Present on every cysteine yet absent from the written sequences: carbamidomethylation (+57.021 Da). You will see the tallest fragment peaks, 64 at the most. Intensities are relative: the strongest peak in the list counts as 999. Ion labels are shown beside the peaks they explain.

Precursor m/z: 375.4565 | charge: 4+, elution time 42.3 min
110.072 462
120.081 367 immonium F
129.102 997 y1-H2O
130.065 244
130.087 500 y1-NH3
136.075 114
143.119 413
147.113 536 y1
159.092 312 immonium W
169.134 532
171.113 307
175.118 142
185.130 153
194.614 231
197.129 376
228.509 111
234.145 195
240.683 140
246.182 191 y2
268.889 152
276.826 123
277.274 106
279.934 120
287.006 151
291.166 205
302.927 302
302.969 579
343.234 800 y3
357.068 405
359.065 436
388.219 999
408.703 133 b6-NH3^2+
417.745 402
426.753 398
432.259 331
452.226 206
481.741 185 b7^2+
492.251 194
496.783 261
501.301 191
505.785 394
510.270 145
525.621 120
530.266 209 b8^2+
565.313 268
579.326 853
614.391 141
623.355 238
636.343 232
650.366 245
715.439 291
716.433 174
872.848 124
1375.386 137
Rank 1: KFDKWQEPPPVK
Confidence: high, 90%
Modified residues: none; Molecular formula: C72H107N17O18; Monoisotopic mass: 1497.7980 Da; Share of listed intensity explained: 26%; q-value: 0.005; Protein: U4/U6 small nuclear ribonucleoprotein Prp31 (PRPF31, Q8WWY3); Order taken from the database: K1-E7

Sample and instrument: This one is from Homo sapiens. Sample details: strain: HEK293; material: cells; extract: FLAG immunoprecipitation. Proteolysis was carried out with trypsin. Tandem mass spectra were obtained on Q Exactive HF by means of HCD fragmentation.